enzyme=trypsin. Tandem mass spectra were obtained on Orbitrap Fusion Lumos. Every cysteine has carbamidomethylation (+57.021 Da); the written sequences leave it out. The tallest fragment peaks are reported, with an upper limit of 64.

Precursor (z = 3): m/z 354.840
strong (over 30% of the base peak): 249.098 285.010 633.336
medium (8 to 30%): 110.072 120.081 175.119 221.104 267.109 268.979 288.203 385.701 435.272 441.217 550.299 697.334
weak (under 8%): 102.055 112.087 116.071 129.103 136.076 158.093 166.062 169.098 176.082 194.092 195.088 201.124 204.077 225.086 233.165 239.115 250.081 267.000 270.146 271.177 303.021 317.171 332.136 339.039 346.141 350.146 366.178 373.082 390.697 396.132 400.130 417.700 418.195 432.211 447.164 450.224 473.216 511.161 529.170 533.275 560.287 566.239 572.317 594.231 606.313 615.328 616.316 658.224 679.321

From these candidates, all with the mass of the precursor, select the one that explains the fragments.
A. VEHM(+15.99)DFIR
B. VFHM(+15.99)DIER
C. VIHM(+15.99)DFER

Answer A: VEHM(+15.99)DFIR. The number of matched b and y ions is 7 for A, 2 for B and 1 for C.

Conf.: very high
Labelled peaks:
mz,ion
175.119,y_1
288.203,y_2
435.272,y_3
550.299,y_4
697.334,y_5
417.700,y_6++
366.178,b_3
158.093,y_1-NH3
271.177,y_2-NH3
533.275,y_4-NH3
633.336,y_5-CH4SO
679.321,y_5-H2O
385.701,y_6-CH4SO++
473.216,y_7-H2O++
201.124,a_2
400.130,int HM(+15.99)D
529.170,int EHM(+15.99)D
102.055,E immonium
110.072,H immonium
112.087,R-NH3 immonium
120.081,F immonium